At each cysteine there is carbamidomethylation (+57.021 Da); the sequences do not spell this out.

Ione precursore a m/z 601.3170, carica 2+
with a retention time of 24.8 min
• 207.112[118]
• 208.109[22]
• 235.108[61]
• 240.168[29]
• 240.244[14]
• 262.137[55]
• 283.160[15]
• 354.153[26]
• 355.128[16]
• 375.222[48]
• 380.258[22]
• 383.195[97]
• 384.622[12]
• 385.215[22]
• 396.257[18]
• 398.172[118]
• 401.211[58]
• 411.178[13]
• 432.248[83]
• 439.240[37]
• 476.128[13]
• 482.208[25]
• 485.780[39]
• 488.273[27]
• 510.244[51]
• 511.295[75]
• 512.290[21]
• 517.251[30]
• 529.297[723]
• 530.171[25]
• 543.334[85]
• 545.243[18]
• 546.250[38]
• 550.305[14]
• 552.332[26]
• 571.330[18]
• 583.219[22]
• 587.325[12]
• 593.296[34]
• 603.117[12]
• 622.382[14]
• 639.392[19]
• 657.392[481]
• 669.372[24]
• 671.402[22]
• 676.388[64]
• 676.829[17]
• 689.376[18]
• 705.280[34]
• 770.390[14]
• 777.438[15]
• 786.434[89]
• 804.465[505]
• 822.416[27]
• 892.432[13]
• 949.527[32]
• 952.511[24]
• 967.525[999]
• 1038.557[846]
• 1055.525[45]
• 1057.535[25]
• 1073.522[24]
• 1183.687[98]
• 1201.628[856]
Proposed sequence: YAYFKPGIDK (99%)
Formula: C59H84N12O15
Theoretical neutral mass: 1200.6179 Da
Mass error: +1.3 ppm
Bond coverage: 9 of 9
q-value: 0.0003
Species: Flavobacterium johnsoniae
Termini: one end was not made by the enzyme
Order not shown by the fragments: none
Assigned peaks: [(207.112, "a2"), (235.108, "b2"), (262.137, "y2"), (375.222, "y3"), (383.195, "int(PGID)"), (398.172, "b3"), (432.248, "y4"), (511.295, "y5-H2O"), (529.297, "y5"), (545.243, "b4"), (639.392, "y6-H2O"), (657.392, "y6"), (770.390, "b6"), (804.465, "y7"), (949.527, "y8-H2O"), (967.525, "y8"), (1038.557, "y9"), (1055.525, "b9"), (1201.628, "precursor")]

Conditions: The biological material was derived from Flavobacterium johnsoniae. The proteins underwent trypsin digestion. Note that the instrument was timsTOF Pro.